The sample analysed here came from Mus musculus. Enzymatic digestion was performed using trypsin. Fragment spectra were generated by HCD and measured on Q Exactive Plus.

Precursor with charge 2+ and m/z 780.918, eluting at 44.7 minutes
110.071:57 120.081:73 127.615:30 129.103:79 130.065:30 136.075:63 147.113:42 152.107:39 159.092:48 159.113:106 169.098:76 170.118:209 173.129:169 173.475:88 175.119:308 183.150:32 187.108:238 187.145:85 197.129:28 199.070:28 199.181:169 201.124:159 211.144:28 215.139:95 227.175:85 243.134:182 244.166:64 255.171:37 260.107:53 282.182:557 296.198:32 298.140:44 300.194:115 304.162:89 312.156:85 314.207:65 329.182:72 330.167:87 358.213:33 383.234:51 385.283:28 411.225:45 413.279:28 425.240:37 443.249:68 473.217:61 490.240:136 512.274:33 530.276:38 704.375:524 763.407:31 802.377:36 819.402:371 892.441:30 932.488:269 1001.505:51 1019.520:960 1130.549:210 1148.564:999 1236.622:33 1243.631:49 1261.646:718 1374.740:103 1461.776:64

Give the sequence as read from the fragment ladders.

The precursor m/z of 780.918 at charge 2+ translates to a neutral mass of 1559.821 Da.

y series from the C-terminal end, starting value H2O + H+ (19.018):
y1 175.119: +156.101 = R
y2 304.162: +129.043 = E
y3 490.240: +186.078 = W
y? 704.375: +214.135 = possibly L/I + T (order not shown)
y? 819.402: +115.027 = D
y? 932.488: +113.086 = L/I
y? 1019.520: +87.032 = S
y? 1148.564: +129.044 = E
y? 1261.646: +113.082 = L/I
y? 1374.740: +113.094 = L/I
y? 1461.776: +87.036 = S
Whole peptide (MH+) minus the last y ion: 99.05 = V

b series | from N-terminus | start H+ (1.007):
b2 187.108: +186.101 = possibly S + V (order not shown)
b3 300.194: +113.086 = L/I
b4 413.279: +113.085 = L/I

Together the steps give VSLLESLD[gap 214.135]WER, with each open stretch written as its mass. Each L may be isoleucine.

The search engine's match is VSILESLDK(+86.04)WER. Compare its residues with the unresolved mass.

214.135 = K(+86.04) (calculated 214.132)
Total: 1559.820 Da calculated, 1559.821 Da from the precursor.

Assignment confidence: 90%
Matched peaks: 1148.56 is y8, 1019.52 is y7, 1261.65 is y9, 282.18 is b3-18, 704.38 is y4, 819.40 is y5, 175.12 is y1, 932.49 is y6, 187.11 is b2, 1130.55 is y8-18, 243.13 is int. LE, 173.13 is int. SI-28, 199.18 is int. IL-28, 201.12 is int. SI, 490.24 is y3, 300.19 is b3, 159.11 is a2, 1374.74 is y10, 215.14 is int. LE-28, 304.16 is y2, 330.17 is int. DK(+86.04), 227.18 is int. IL, 169.10 is b2-18, 443.25 is int. LDK(+86.04), 314.21 is int. SIL, 1461.78 is y11, 473.22 is y3-17, 1001.51 is y7-18, 1243.63 is y9-18, 159.09 is W immonium, 802.38 is y5-17, 296.20 is int. SIL-18, 385.28 is a4, 413.28 is b4